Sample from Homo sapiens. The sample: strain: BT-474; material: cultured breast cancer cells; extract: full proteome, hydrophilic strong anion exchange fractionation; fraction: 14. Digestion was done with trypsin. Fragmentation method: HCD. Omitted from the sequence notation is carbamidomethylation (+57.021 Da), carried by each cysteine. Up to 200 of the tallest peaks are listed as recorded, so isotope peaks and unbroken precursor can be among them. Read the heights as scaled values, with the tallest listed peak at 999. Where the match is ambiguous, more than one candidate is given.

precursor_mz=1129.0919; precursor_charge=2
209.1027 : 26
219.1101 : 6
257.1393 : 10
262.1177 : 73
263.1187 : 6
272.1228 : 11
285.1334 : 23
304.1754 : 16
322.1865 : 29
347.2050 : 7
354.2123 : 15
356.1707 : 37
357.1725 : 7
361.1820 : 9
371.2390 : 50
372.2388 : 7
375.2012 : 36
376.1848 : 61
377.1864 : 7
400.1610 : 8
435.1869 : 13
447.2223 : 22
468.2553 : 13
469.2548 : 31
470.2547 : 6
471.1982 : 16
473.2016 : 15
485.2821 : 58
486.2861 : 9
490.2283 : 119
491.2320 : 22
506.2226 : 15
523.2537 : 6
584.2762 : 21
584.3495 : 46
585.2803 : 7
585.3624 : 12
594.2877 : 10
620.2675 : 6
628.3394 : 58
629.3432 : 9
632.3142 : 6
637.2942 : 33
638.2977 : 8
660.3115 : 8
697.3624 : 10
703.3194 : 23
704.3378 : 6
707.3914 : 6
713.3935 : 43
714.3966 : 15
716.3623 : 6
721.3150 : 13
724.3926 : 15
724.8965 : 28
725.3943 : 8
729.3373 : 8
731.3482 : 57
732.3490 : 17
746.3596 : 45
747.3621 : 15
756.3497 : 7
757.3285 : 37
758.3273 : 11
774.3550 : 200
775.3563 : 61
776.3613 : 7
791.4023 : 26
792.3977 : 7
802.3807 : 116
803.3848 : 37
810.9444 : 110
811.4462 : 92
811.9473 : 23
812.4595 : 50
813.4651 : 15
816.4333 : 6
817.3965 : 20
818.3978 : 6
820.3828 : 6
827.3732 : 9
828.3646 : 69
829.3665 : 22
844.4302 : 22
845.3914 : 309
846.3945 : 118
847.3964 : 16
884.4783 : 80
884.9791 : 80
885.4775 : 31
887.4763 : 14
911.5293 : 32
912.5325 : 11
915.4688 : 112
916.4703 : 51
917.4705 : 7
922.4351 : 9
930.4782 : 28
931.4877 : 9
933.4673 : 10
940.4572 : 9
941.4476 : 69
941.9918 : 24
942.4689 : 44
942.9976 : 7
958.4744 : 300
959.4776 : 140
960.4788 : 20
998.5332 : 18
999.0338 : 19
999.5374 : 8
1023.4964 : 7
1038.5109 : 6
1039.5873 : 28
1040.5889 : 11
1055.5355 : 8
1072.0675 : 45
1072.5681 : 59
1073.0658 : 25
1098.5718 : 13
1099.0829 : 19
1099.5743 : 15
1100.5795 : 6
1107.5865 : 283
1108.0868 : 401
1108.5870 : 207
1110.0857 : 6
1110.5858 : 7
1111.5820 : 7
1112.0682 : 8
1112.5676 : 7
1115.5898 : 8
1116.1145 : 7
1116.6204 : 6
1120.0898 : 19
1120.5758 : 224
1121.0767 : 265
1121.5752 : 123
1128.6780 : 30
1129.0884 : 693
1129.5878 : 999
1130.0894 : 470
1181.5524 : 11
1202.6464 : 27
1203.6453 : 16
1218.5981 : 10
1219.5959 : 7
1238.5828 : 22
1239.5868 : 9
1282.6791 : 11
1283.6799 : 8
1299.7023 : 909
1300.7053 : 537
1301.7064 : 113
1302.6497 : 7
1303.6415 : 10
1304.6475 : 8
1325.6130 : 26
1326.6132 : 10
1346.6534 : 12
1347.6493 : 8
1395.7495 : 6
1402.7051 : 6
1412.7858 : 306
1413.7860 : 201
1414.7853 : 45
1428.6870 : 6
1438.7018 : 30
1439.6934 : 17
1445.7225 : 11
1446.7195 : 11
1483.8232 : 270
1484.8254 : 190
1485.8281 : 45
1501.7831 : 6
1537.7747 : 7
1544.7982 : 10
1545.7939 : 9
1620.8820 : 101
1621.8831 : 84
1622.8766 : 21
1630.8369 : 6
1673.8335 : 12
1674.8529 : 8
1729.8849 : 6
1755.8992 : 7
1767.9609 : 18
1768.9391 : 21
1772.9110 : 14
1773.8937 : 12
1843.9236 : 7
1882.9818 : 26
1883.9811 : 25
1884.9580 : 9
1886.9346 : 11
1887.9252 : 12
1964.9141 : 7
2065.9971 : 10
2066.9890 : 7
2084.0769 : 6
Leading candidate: [Carbamyl]-AFLDFHALPYQVVEVNPVR
Match probability: 99%
Modifications: carbamylation on the N-terminus | Molecular formula: C106H157N27O28 | Calculated monoisotopic mass: 2256.1691 Da | Backbone bonds with an ion: 16 of 18 | Protein: Prostaglandin E synthase 2 (PTGES2, Q9H7Z7) | Taxon: Homo sapiens
Peak identities:
prec 2+ 13C	1129.5878
y11	1299.7023
prec 2+	1129.0884
y11 13C	1300.7053
prec 2+ 13C2	1130.0894
b7	845.3914
y12	1412.7858
b8	958.4744
y13	1483.8232
prec-NH3 2+ 13C	1121.0767
prec-NH3 2+	1120.5758
y12 13C	1413.7860
b6	774.3550
y13 13C	1484.8254
b8 13C	959.4776
prec-NH3 2+ 13C2	1121.5752
b4	490.2283
b7 13C	846.3945
y11 13C2	1301.7064
y14 2+	810.9444
y14	1620.8820
y14 2+ 13C	811.4462
y14 13C	1621.8831
y15 2+ 13C	884.9791
y15 2+	884.4783
b2	262.1177
int(FLD)	376.1848
b6 13C	775.3563
y18 2+ 13C	1072.5681
y4	485.2821
y3	371.2390
y7	812.4595
y5	584.3495
y13 13C2	1485.8281
y18 2+	1072.0675
a6	746.3596
y12 13C2	1414.7853
y6	713.3935
int(FHA)	356.1707
b3	375.2012
b5	637.2942
y8	911.5293
y15 2+ 13C2	885.4775
int(FHAL)	469.2548
int(HAL)	322.1865
y9	1039.5873
a8	930.4782
y10	1202.6464
int(HA)	209.1027
y16	1882.9818
y18 2+ 13C2	1073.0658
y16 13C	1883.9811
y16 2+	941.9918
y14 2+ 13C2	811.9473
int(FH)	285.1334
b4 13C	491.2320
y14 13C2	1622.8766
a7	817.3965
b8 13C2	960.4788
prec-H2O 2+	1120.0898
y17 2+ 13C	999.0338
y15	1767.9609
y17 2+	998.5332
b7 13C2	847.3964
y10 13C	1203.6453
int(DFHA)	471.1982
y6 13C	714.3966
y7 13C	813.4651
a6 13C	747.3621
y3-NH3	354.2123
b15	1772.9110
y4-NH3	468.2553
b11	1346.6534
b14	1673.8335
b16 13C	1887.9252
y9 13C	1040.5889
b12	1445.7225
b12 13C	1446.7195
b16	1886.9346
y8 13C	912.5325
y11-NH3	1282.6791
int(FH-CO)	257.1393
b13	1544.7982
b10	1218.5981
a8 13C	931.4877
y4 13C	486.2861
b8-H2O	940.4572
b13 13C	1545.7939
b11 13C	1347.6493
int(DFH)	400.1610
y17 2+ 13C2	999.5374
b9	1055.5355
b5 13C	638.2977
y11-NH3 13C	1283.6799
a3	347.2050
int(FLD) 13C	377.1864
int(FHA) 13C	357.1725
y3 13C	372.2388
b10 13C	1219.5959
b6 13C2	776.3613
b6-H2O	756.3497
y12-NH3	1395.7495
int(PYQVVE)	716.3623
a7 13C	818.3978
int(FHAL) 13C	470.2547
int(FLDF)	523.2537
b2 13C	263.1187
b12-NH3	1428.6870